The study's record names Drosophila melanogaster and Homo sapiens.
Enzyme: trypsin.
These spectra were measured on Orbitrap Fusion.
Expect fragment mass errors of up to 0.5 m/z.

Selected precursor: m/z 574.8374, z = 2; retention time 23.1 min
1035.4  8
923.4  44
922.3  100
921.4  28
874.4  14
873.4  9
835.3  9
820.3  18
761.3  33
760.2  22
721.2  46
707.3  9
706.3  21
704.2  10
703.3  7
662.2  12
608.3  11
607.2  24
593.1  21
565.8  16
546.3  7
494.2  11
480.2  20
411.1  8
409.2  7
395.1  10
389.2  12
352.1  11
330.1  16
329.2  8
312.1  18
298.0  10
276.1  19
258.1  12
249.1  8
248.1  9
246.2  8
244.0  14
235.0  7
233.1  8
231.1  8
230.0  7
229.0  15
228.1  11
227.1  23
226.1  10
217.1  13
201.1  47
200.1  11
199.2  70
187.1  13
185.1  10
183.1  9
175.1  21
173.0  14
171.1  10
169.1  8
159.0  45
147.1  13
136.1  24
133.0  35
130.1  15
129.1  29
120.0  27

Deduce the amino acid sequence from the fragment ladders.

A neutral mass of 1147.660 Da follows from the precursor at m/z 574.8374 with charge 2+.

Take water plus a proton (19.018) as the start and read the y series from the C-terminus:
y1 175.1: +156.1 = R
y3 395.1: +220.0 = a mass that would fit G + Y
y4 494.2: +99.1 = V
y5 607.2: +113.0 = L/I
y6 706.3: +99.1 = V
y7 835.3: +129.0 = E
y8 922.3: +87.0 = S
y9 1035.4: +113.1 = L/I
Last y ion to whole peptide (MH+): 113.3 = L/I

Result: LLSEVLV[gap 220.0]R, incomplete where a mass is shown. Each L may be isoleucine.

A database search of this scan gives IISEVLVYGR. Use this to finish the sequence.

220.0 Da is YG, whose residues add up to 220.085.
Whole peptide: calculated 1147.660 Da, measured 1147.660.

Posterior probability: 99%
Labelled peaks:
175.1	y1
395.1	y3
494.2	y4
607.2	y5
706.3	y6
835.3	y7
922.3	y8
1035.4	y9
227.1	b2
409.2	y7-H2O^2+
199.2	a2
565.8	prec-H2O^2+
136.1	imm Y
608.3	y5 M+1
707.3	y6 M+1
923.4	y8 M+1